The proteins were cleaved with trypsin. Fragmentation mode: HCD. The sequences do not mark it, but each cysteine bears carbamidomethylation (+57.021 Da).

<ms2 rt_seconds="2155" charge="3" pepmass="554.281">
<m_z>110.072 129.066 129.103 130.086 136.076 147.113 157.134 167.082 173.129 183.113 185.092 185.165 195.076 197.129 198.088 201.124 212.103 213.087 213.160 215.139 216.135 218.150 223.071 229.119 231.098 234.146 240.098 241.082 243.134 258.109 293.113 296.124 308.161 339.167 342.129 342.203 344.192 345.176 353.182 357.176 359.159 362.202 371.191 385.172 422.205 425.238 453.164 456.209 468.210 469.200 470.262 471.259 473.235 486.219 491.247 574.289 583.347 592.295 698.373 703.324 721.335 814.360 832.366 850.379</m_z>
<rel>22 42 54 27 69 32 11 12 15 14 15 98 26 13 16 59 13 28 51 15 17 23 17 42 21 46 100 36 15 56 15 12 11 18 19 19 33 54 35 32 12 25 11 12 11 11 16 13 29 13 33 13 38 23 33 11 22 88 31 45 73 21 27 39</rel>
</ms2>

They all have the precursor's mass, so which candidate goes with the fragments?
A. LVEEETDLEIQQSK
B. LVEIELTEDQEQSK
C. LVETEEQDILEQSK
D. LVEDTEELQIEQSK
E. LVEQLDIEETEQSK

Answer: E

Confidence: confident
Matched peaks: 129.10 y1-H2O; 130.09 y1-NH3; 147.11 y1; 185.17 a2; 201.12 internal VE-CO; 213.09 internal ET-H2O; 213.16 b2; 215.14 internal IE-CO; 216.14 y2-H2O; 229.12 internal VE; 231.10 internal ET; 234.15 y2; 240.10 internal EQ-H2O; 243.13 internal IE; 258.11 internal EQ; 339.17 internal VEQ-H2O; 342.20 b3; 344.19 y3-H2O; 345.18 y3-NH3; 353.18 internal EQL-H2O; 357.18 internal VEQ; 359.16 internal TEQ; 362.20 y3; 371.19 internal EQL; 470.26 b4; 473.24 y4-H2O; 486.22 internal EQLD; 491.25 y4; 574.29 y5-H2O; 583.35 b5; 592.30 y5; 698.37 b6; 703.32 y6-H2O; 721.34 y6; 832.37 y7-H2O; 850.38 y7